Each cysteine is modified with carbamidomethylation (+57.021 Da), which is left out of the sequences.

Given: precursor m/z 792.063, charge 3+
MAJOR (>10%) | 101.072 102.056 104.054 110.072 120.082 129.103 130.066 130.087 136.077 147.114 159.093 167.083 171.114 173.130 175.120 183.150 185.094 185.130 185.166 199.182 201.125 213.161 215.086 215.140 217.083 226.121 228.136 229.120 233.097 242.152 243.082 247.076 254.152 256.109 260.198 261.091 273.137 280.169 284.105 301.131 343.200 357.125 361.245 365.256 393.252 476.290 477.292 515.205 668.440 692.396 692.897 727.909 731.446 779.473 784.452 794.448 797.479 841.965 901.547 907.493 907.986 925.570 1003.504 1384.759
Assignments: 668.440 y6 | 159.093 W immonium | 129.103 y1-H2O | 147.114 y1 | 233.097 a2 | 357.125 b3-H2O | 102.056 a1 | 841.965 y15++ | 130.087 y1-NH3 | 104.054 M immonium | 260.198 y2 | 907.493 y16++ | 361.245 y3 | 243.082 b2-H2O | 797.479 y7 | 727.909 y13++ | 261.091 b2 | 692.897 y12++ M+1 | 925.570 y8 | 692.396 y12++ | 779.473 y7-H2O | 784.452 y14++
Match: EMNWMDLATDELKEPPLTIK
Chance of being right: 0.99
Modifications: none; Molecular formula: C105H168N24O34S2; Share of listed intensity explained: 43%; Bond coverage: 12 of 19; From protein: Vacuolar protein sorting-associated protein 4 (VPS4, Q5AG40)

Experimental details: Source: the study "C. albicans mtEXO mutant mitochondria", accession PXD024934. Sample origin: Candida albicans. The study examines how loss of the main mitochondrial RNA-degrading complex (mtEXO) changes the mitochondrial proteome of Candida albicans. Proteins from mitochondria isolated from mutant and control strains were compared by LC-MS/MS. Recorded for this sample: material: isolated mitochondria; extract: FASP trypsin digest. Peptides were produced with trypsin as the protease. Fragmentation was carried out by HCD, with LTQ Orbitrap Elite as the instrument.